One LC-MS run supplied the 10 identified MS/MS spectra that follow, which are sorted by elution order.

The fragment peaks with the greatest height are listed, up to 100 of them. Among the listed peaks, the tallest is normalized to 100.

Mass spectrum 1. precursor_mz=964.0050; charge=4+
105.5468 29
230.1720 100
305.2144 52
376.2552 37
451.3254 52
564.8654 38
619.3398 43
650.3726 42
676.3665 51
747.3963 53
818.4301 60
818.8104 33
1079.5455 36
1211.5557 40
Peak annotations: 818.4301 = b6, 747.3963 = b5, 451.3254 = y1, 305.2144 = intact tag, 676.3665 = b4, 619.3398 = b3, 650.3726 = y6++, 376.2552 = b1
Leading candidate: (tmtpro)-AQDGAAMEMQPLK(tmtpro)SEEGGDGDEK(tmtpro)DK(tmtpro)
Certainty: 90%
Theoretical neutral mass: 3851.9664 Da
Backbone bonds with an ion: 7 of 24
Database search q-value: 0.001

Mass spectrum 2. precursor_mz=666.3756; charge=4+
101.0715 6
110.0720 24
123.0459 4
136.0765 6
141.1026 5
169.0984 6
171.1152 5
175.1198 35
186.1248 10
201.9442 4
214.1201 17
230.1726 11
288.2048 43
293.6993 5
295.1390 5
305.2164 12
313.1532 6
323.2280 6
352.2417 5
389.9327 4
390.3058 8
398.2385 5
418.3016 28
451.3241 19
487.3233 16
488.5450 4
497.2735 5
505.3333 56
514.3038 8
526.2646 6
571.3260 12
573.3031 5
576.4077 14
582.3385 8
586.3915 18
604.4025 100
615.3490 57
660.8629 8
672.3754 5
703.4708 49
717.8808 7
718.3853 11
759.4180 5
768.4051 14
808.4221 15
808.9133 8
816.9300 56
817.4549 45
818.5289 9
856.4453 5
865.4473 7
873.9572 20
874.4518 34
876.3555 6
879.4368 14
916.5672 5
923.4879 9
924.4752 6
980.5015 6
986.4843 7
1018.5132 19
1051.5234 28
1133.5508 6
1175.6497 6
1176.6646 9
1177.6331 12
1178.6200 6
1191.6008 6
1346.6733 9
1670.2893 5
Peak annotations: 604.4025 = b3, 615.3490 = y5, 505.3333 = b2, 816.9300 = y14++, 703.4708 = b4, 288.2048 = y2, 175.1198 = y1, 874.4518 = y15++ isotope, 418.3016 = b1, 1051.5234 = y9, 110.0720 = imm H, 873.9572 = y15++, 586.3915 = b3-H2O, 214.1201 = int(VN), 487.3233 = b2-H2O, 808.4221 = y14-NH3++, 576.4077 = a3, 768.4051 = y13++, 305.2164 = intact tag, 718.3853 = y12++ isotope, 186.1248 = int(VN-CO), 923.4879 = y16++, 660.8629 = y11++, 390.3058 = a1, 582.3385 = int(PTNIR), 514.3038 = y4, 865.4473 = y15-NH3++, 717.8808 = y12++, 313.1532 = int(NPT), 980.5015 = y17++, 526.2646 = y9++, 497.2735 = y4-NH3
Leading candidate: (tmtpro)-ISVVNVNPTNIRPHSDTPEIR
Certainty: 99%
Theoretical neutral mass: 2661.4523 Da
Backbone bonds with an ion: 15 of 20
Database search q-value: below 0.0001

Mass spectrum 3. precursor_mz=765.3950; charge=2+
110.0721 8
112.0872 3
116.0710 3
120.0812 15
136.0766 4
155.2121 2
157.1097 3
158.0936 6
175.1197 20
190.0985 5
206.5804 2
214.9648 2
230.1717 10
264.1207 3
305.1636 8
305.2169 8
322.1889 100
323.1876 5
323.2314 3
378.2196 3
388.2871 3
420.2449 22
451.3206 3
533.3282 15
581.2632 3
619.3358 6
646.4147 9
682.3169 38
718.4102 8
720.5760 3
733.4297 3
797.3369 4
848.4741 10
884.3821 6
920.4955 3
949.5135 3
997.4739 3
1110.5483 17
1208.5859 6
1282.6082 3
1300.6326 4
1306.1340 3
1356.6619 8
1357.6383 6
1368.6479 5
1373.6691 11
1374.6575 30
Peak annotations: 322.1889 = y2, 682.3169 = y6, 420.2449 = b1, 175.1197 = y1, 1110.5483 = y10, 120.0812 = imm F, 533.3282 = b2, 848.4741 = b5, 646.4147 = b3, 305.1636 = y2-NH3, 305.2169 = intact tag, 1208.5859 = b9, 884.3821 = y8, 158.0936 = y1-NH3, 797.3369 = y7, 997.4739 = y9, 949.5135 = b6, 581.2632 = y5, 733.4297 = b4, 157.1097 = y1-H2O, 112.0872 = imm R-NH3
Leading candidate: (tmtpro)-DIISDTSGDFR
Certainty: 99%
Theoretical neutral mass: 1528.7694 Da
Backbone bonds with an ion: 8 of 10
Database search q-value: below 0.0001

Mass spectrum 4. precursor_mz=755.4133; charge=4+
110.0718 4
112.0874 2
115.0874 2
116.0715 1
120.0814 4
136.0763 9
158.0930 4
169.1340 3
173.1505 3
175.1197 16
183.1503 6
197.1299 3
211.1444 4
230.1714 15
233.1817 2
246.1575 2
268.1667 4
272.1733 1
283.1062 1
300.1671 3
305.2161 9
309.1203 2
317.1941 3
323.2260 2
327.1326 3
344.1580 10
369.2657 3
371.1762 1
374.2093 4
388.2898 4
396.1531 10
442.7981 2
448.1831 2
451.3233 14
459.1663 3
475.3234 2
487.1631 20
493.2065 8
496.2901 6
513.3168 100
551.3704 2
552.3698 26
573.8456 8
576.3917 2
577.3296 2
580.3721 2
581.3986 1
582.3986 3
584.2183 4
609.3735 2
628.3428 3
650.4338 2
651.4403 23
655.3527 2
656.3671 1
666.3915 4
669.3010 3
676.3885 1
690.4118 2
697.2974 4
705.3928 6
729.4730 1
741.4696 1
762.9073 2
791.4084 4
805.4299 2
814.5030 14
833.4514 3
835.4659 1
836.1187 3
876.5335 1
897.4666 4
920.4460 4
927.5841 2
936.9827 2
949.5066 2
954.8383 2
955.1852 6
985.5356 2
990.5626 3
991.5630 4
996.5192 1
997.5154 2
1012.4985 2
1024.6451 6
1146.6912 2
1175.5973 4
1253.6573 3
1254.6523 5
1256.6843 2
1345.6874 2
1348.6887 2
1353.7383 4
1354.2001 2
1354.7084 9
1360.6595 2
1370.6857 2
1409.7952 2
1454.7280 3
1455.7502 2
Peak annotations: 513.3168 = y5, 175.1197 = y1, 136.0763 = imm Y, 305.2161 = intact tag, 573.8456 = b4++, 705.3928 = y10++, 496.2901 = y5-NH3, 666.3915 = b6++, 120.0814 = imm F, 920.4460 = y8, 268.1667 = int(PVA), 791.4084 = y7, 158.0930 = y1-NH3, 836.1187 = b13+++, 369.2657 = b1++, 317.1941 = y3, 300.1671 = y3-NH3, 628.3428 = y6, 1253.6573 = b13++, 805.4299 = b8++, 609.3735 = b5++, 936.9827 = y14++, 1409.7952 = y10, 246.1575 = y2, 112.0874 = imm R-NH3, 448.1831 = int(FDAN), 1146.6912 = b4, 762.9073 = y11++, 442.7981 = b2++
Leading candidate: (tmtpro)-K(tmtpro)FFDANYDGK(tmtpro)EYDPVAAR
Certainty: 99%
Theoretical neutral mass: 3017.6069 Da
Backbone bonds with an ion: 14 of 17
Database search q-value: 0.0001

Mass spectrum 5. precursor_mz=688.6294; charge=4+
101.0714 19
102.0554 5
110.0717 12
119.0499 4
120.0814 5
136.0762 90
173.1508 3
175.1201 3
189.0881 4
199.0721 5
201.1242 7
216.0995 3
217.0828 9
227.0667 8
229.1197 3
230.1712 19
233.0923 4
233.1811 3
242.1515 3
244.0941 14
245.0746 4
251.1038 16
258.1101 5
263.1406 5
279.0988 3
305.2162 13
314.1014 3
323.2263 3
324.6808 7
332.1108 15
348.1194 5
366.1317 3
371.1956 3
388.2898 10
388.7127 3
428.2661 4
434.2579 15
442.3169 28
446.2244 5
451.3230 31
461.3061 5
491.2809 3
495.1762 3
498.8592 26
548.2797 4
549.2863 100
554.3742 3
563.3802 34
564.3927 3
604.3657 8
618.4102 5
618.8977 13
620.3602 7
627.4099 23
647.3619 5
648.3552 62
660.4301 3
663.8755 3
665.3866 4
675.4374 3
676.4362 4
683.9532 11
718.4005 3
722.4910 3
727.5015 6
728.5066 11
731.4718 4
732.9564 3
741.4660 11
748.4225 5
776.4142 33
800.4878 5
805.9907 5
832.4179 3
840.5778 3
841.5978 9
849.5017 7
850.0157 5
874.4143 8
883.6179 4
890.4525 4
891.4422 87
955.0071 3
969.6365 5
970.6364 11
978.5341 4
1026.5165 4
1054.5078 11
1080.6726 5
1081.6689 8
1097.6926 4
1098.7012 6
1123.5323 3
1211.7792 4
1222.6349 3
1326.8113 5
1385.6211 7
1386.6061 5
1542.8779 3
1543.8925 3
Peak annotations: 549.2863 = b2, 136.0762 = imm Y, 891.4422 = b5, 648.3552 = b3, 563.3802 = y4++, 776.4142 = b4, 451.3230 = y1, 442.3169 = y2++, 498.8592 = y3++, 627.4099 = y5++, 101.0714 = imm Q, 251.1038 = int(YS), 332.1108 = int(SED), 434.2579 = b1, 244.0941 = int(QD), 305.2162 = intact tag, 618.8977 = y5-NH3++, 1054.5078 = b6, 741.4660 = y7++, 683.9532 = y6++, 217.0828 = int(SE), 874.4143 = b5-NH3, 620.3602 = a3, 201.1242 = int(DL-CO), 1385.6211 = b9, 849.5017 = y9++, 102.0554 = imm E, 199.0721 = int(SE-H2O), 805.9907 = y8++, 618.4102 = y5-H2O++, 258.1101 = int(QE), 748.4225 = a4, 348.1194 = int(DYS-H2O), 233.0923 = int(YS-H2O), 189.0881 = int(SE-CO), 1026.5165 = a6, 883.6179 = y2, 675.4374 = y6-NH3++, 1123.5323 = b7-H2O, 314.1014 = int(SED-H2O), 242.1515 = int(LQ), 495.1762 = int(DYSE), 279.0988 = int(DY), 216.0995 = int(QD-CO), 366.1317 = int(DYS), 554.3742 = y4-H2O++, 732.9564 = y7-NH3++, 371.1956 = int(LQE), 229.1197 = int(DL)
Leading candidate: (tmtpro)-EDVQDYSEDLQEIK(tmtpro)K(tmtpro)
Certainty: 99%
Theoretical neutral mass: 2750.4796 Da
Backbone bonds with an ion: 14 of 14
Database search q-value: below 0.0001

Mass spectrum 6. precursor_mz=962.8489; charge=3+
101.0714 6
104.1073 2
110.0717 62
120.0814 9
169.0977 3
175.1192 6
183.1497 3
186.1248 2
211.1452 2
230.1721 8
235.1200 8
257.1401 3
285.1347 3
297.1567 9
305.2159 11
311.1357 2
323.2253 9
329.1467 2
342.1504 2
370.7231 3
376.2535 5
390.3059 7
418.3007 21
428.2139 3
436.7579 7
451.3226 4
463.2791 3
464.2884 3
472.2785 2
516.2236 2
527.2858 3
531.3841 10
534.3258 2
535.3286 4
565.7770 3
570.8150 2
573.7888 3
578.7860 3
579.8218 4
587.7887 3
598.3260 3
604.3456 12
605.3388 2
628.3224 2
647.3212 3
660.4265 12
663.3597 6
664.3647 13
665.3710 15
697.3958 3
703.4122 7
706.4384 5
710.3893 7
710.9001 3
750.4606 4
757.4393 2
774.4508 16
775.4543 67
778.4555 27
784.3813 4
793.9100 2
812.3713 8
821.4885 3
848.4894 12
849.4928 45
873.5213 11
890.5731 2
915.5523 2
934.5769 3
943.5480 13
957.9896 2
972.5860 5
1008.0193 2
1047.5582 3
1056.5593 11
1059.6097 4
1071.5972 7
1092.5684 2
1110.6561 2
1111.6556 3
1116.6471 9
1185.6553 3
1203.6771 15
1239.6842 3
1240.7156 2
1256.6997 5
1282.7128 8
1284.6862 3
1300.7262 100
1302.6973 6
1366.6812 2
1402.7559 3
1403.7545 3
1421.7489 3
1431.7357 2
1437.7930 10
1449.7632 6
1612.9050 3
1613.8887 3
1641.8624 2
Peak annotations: 1300.7262 = y14, 775.4543 = b4, 110.0717 = imm H, 418.3007 = b1, 774.4508 = y8, 1203.6771 = y13, 943.5480 = b6, 604.3456 = y6, 660.4265 = b3, 1056.5593 = y22++, 305.2159 = intact tag, 873.5213 = y9, 1437.7930 = y15, 531.3841 = b2, 120.0814 = imm F, 1116.6471 = y12, 297.1567 = int(PAQ), 235.1200 = int(HP), 1282.7128 = y14-H2O, 710.3893 = y15-H2O++, 1071.5972 = b7, 703.4122 = y7, 390.3059 = a1, 101.0714 = imm Q, 1302.6973 = b10, 1449.7632 = b11, 175.1192 = y1, 972.5860 = y10, 1059.6097 = y11, 1185.6553 = y13-H2O, 527.2858 = int(PSGSVV), 257.1401 = int(FH-CO), 1284.6862 = b10-H2O, 285.1347 = int(FH), 169.0977 = int(PA), 428.2139 = int(PSGSV), 1047.5582 = y22-H2O++, 1641.8624 = y17, 1431.7357 = b11-H2O, 1008.0193 = y21++, 957.9896 = b16++, 793.9100 = b12++, 915.5523 = a6, 1092.5684 = b19++, 329.1467 = int(PSGS), 757.4393 = b4-H2O
Leading candidate: (tmtpro)-IIEDPAQSSGFHPSGSVVAVGTLTGR
Certainty: 99%
Theoretical neutral mass: 2885.5208 Da
Backbone bonds with an ion: 20 of 25
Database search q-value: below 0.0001

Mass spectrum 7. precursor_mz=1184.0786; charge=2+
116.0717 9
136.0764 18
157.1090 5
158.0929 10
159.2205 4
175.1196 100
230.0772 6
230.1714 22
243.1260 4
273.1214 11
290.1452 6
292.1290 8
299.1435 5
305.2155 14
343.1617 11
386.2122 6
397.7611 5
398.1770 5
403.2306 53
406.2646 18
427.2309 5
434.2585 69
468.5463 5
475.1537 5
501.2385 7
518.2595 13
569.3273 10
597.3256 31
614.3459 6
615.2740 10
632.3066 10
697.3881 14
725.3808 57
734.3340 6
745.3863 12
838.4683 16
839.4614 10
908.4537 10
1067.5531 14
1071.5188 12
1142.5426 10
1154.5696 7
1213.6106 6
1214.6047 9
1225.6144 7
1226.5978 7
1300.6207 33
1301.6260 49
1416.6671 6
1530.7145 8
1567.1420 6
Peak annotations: 175.1196 = y1, 434.2585 = b1, 725.3808 = b3, 403.2306 = y3, 1301.6260 = y11 isotope, 1300.6207 = y11, 597.3256 = b2, 406.2646 = a1, 136.0764 = imm Y, 838.4683 = b4, 305.2155 = intact tag, 697.3881 = a3, 1067.5531 = b6, 518.2595 = y4, 745.3863 = y6, 1071.5188 = y8, 273.1214 = y2-NH3, 343.1617 = int(LND), 908.4537 = y7, 615.2740 = y5-NH3, 158.0929 = y1-NH3, 1142.5426 = y9, 569.3273 = a2, 632.3066 = y5, 292.1290 = int(YQ), 1154.5696 = b7, 501.2385 = y4-NH3, 1225.6144 = b8, 290.1452 = y2, 230.0772 = int(ND), 157.1090 = y1-H2O
Leading candidate: (tmtpro)-EYQLNDSAAYYLNDLDR
Certainty: 99%
Theoretical neutral mass: 2366.1351 Da
Backbone bonds with an ion: 15 of 16
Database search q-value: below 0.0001

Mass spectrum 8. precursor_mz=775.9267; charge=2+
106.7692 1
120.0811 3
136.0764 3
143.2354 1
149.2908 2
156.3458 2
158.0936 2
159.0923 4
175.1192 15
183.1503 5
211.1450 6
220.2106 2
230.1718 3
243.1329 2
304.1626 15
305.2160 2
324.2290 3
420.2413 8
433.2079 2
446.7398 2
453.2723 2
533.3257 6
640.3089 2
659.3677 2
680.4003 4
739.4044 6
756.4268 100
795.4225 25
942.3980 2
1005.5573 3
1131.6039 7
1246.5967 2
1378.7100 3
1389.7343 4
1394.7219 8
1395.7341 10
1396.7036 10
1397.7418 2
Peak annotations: 756.4268 = y6, 795.4225 = b4, 304.1626 = y2, 175.1192 = y1, 420.2413 = b1, 1131.6039 = y9, 739.4044 = y6-NH3, 533.3257 = b2, 211.1450 = int(PI), 183.1503 = int(PI-CO), 680.4003 = b3, 324.2290 = int(PII), 120.0811 = imm F, 1005.5573 = b6, 243.1329 = int(IE), 433.2079 = y3, 453.2723 = int(PIIE), 158.0936 = y1-NH3, 659.3677 = y5, 305.2160 = intact tag
Leading candidate: (tmtpro)-DLFDPIIEER
Certainty: 99%
Theoretical neutral mass: 1549.8313 Da
Backbone bonds with an ion: 9 of 9
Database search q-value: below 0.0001

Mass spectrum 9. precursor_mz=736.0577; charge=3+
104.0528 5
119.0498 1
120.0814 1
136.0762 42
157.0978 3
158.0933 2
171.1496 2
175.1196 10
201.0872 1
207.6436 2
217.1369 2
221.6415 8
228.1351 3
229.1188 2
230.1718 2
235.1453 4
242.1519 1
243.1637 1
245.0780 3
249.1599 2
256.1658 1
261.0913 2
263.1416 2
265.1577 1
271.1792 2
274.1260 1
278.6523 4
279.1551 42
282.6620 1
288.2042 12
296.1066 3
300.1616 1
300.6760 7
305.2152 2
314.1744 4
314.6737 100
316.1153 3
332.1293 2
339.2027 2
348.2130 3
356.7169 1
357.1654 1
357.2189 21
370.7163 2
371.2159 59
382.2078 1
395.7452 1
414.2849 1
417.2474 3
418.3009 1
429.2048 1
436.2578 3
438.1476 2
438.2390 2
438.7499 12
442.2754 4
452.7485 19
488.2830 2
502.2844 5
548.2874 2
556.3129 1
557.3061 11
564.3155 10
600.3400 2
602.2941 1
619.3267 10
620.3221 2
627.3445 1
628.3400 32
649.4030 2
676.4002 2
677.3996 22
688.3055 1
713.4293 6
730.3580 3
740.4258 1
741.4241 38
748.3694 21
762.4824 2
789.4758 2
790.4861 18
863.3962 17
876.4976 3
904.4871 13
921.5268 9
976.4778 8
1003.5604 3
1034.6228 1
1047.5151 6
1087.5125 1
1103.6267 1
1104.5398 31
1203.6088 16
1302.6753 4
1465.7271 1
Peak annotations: 314.6737 = b3++, 371.2159 = b4++, 136.0762 = imm Y, 279.1551 = b2++, 741.4241 = b4, 628.3400 = b3, 1104.5398 = y10, 748.3694 = y6, 452.7485 = b5++, 863.3962 = y7, 1203.6088 = y11, 904.4871 = b5, 288.2042 = y2, 557.3061 = b2, 175.1196 = y1, 619.3267 = y5, 976.4778 = y8, 221.6415 = b1++, 1047.5151 = y9, 713.4293 = a4, 502.2844 = b6++, 104.0528 = imm M, 442.2754 = b1, 1302.6753 = y12, 235.1453 = int(YV-CO), 316.1153 = int(DEA), 1003.5604 = b6, 157.0978 = int(VG), 417.2474 = y3, 730.3580 = y6-H2O, 245.0780 = int(DE), 876.4976 = a5, 228.1351 = int(VGA), 548.2874 = y4, 271.1792 = y2-NH3, 600.3400 = a3, 332.1293 = int(EAM), 158.0933 = y1-NH3, 261.0913 = int(ME), 263.1416 = int(YV), 305.2152 = intact tag, 229.1188 = int(LD), 1087.5125 = y10-NH3, 242.1519 = int(GAL), 256.1658 = int(VVG), 414.2849 = a1, 201.0872 = int(EA)
Leading candidate: (tmtpro)-HDALYVVGALDEAMELR
Certainty: 99%
Theoretical neutral mass: 2205.1424 Da
Backbone bonds with an ion: 16 of 16
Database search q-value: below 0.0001

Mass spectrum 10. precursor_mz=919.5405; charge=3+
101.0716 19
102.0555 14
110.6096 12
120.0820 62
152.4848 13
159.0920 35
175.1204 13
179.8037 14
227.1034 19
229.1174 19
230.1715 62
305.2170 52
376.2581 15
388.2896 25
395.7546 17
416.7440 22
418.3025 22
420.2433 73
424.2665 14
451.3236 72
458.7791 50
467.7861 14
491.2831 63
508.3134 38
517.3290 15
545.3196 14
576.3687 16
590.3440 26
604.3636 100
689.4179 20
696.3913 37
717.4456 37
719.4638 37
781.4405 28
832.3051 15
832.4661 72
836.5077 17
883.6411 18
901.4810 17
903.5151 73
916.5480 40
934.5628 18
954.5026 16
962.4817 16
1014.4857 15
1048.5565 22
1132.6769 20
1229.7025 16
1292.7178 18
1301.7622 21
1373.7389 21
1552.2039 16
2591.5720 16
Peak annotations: 604.3636 = b3, 420.2433 = b1, 903.5151 = b6, 451.3236 = y1, 832.4661 = b5, 491.2831 = b2, 305.2170 = intact tag, 717.4456 = b4, 576.3687 = a3, 102.0555 = imm E
Leading candidate: (tmtpro)-DAILDALENLSGDELK(tmtpro)K(tmtpro)
Certainty: 90%
Theoretical neutral mass: 2755.5789 Da
Backbone bonds with an ion: 7 of 16
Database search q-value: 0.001

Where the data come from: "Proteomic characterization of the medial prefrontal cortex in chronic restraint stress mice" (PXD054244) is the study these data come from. Sampled organism(s): Mus musculus. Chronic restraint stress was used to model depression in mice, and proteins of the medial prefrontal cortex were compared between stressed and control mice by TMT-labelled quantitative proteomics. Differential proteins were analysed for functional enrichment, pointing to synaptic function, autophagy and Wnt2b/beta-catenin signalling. Conditions of this sample: material: medial prefrontal cortex. Proteolytic enzyme: trypsin. Data were collected on Orbitrap Fusion Lumos.